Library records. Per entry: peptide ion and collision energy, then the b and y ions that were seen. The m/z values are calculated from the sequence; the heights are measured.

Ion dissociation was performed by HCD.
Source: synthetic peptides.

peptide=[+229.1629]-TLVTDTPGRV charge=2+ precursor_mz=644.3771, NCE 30
331.218(14%) [b1]
428.262(8%) [y4]
444.302(11%) [b2]
529.309(100%) [y5]
543.370(13%) [b3]
585.838(18%) [b9++]
745.384(6%) [y7]
759.445(60%) [b5]
844.452(4%) [y8]
860.493(9%) [b6]
957.536(4%) [y9]

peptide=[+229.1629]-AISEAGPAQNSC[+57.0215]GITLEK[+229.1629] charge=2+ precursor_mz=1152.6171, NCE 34
301.207(65%) [b1]
376.276(85%) [y1]
414.291(71%) [b2]
501.323(38%) [b3]
505.318(43%) [y2]
618.402(34%) [y3]
630.366(100%) [b4]
701.403(90%) [b5]
719.450(74%) [y4]
758.425(76%) [b6]
773.908(6%) [y12++]
802.419(5%) [y13++]
832.534(11%) [y5]
855.477(5%) [b7]
889.556(30%) [y6]
926.514(24%) [b8]
1049.586(18%) [y7]
1054.573(25%) [b9]
1136.618(29%) [y8]
1168.616(16%) [b10]
1250.661(26%) [y9]
1255.648(9%) [b11]
1378.720(14%) [y10]
1415.679(4%) [b12]
1449.757(5%) [y11]
1472.700(6%) [b13]
1546.810(17%) [y12]
1585.784(7%) [b14]
1603.831(21%) [y13]
1674.868(10%) [y14]
1890.943(4%) [y16]

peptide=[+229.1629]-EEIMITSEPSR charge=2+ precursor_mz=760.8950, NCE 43
175.119(42%) [y1]
262.151(3%) [y2]
359.204(100%) [y3]
488.246(72%) [y4]
575.278(7%) [y5]
601.339(52%) [b3]
676.326(6%) [y6]
732.380(52%) [b4]
789.410(5%) [y7]
845.464(14%) [b5]
920.451(7%) [y8]
946.512(5%) [b6]
1033.535(9%) [y9]
1162.577(7%) [y10]

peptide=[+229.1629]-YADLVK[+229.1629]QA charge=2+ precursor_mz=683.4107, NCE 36
393.234(28%) [b1]
464.271(14%) [b2]
574.858(30%) [b6++]
575.371(56%) [y3]
579.298(100%) [b3]
638.887(23%) [b7++]
674.440(28%) [y4]
692.382(46%) [b4]
787.524(37%) [y5]
791.450(42%) [b5]
902.551(16%) [y6]
973.588(31%) [y7]

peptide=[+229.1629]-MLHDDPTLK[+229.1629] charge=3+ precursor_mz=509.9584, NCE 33
245.184(5%) [y2++]
306.180(15%) [b3++]
344.234(21%) [y4++]
361.211(7%) [b1]
363.694(23%) [b4++]
376.276(62%) [y1]
421.207(100%) [b5++]
469.734(7%) [b6++]
474.295(25%) [b2]
489.360(77%) [y2]
520.258(5%) [b7++]
527.790(2%) [y7++]
590.407(22%) [y3]
611.354(4%) [b3]
687.460(54%) [y4]
726.381(5%) [b4]
802.487(5%) [y5]
841.408(19%) [b5]
917.514(3%) [y6]

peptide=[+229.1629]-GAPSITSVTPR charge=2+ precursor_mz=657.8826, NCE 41
175.119(66%) [y1]
272.172(60%) [y2]
280.164(16%) [y5++]
287.192(93%) [b1]
358.229(100%) [b2]
373.219(16%) [y3]
455.282(5%) [b3]
472.288(11%) [y4]
479.272(4%) [y9++]
542.314(94%) [b4]
559.320(14%) [y5]
655.398(54%) [b5]
660.367(17%) [y6]
756.445(38%) [b6]
773.452(11%) [y7]
843.477(59%) [b7]
860.484(14%) [y8]
942.546(16%) [b8]
957.536(66%) [y9]
1028.573(11%) [y10]
1043.593(10%) [b9]

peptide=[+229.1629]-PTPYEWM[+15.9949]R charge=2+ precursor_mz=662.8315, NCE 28
175.119(75%) [y1]
322.154(3%) [y2]
327.223(4%) [b1]
428.271(78%) [b2]
508.234(40%) [y3]
688.387(26%) [b4]
817.429(100%) [b5]
897.392(20%) [y6]
998.440(6%) [y7]
1003.509(29%) [b6]
1150.544(8%) [b7]

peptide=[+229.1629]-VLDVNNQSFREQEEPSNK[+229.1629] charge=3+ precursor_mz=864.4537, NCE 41
329.239(62%) [b1]
337.705(3%) [y4++]
376.276(32%) [y1]
442.323(24%) [b2]
490.319(18%) [y2]
557.350(100%) [b3]
577.351(11%) [y3]
656.418(22%) [b4]
674.403(68%) [y4]
701.886(4%) [b10++]
770.461(16%) [b5]
790.399(3%) [y11++]
803.446(11%) [y5]
830.436(2%) [b12++]
884.504(8%) [b6]
894.958(4%) [b13++]
932.489(6%) [y6]
959.479(3%) [b14++]
1012.562(6%) [b7]
1018.006(8%) [y15++]
1060.547(4%) [y7]
1075.519(2%) [y16++]
1099.594(2%) [b8]
1189.590(3%) [y8]
1246.663(3%) [b9]

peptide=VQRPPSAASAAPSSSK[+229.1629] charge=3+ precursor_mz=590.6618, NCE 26
228.134(2%) [b2]
367.716(97%) [y5++]
368.709(6%) [b7++]
376.276(5%) [y1]
403.234(12%) [y6++]
404.227(5%) [b8++]
447.743(11%) [b9++]
463.308(8%) [y2]
483.262(31%) [b10++]
518.780(37%) [b11++]
550.340(14%) [y3]
610.823(4%) [b13++]
637.372(16%) [y4]
734.425(100%) [y5]
805.462(5%) [y6]
807.447(5%) [b8]
876.499(5%) [y7]
965.516(13%) [b10]
1036.553(52%) [b11]

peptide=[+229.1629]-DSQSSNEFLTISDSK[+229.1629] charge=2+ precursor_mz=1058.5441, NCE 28
345.197(27%) [b1]
376.276(12%) [y1]
432.229(8%) [b2]
463.308(100%) [y2]
560.288(16%) [b3]
578.335(10%) [y3]
647.320(10%) [b4]
665.367(38%) [y4]
734.352(6%) [b5]
778.451(12%) [y5]
848.395(6%) [b6]
879.498(17%) [y6]
977.437(13%) [b7]
992.583(8%) [y7]
1124.506(9%) [b8]
1139.651(7%) [y8]
1237.590(8%) [b9]
1268.694(2%) [y9]
1338.637(3%) [b10]
1382.736(1%) [y10]
1451.722(2%) [b11]
1469.769(1%) [y11]
1556.801(2%) [y12]
1653.781(3%) [b13]

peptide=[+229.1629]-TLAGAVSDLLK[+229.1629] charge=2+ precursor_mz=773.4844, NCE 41
331.218(95%) [b1]
376.276(100%) [y1]
444.302(76%) [b2]
489.360(43%) [y2]
515.339(52%) [b3]
572.361(60%) [b4]
602.444(70%) [y3]
643.398(83%) [b5]
717.471(16%) [y4]
742.466(35%) [b6]
804.503(36%) [y5]
829.498(11%) [b7]
903.571(16%) [y6]
944.525(82%) [b8]
974.608(7%) [y7]
1031.630(20%) [y8]
1057.609(21%) [b9]
1102.667(18%) [y9]
1170.693(8%) [b10]
1215.751(9%) [y10]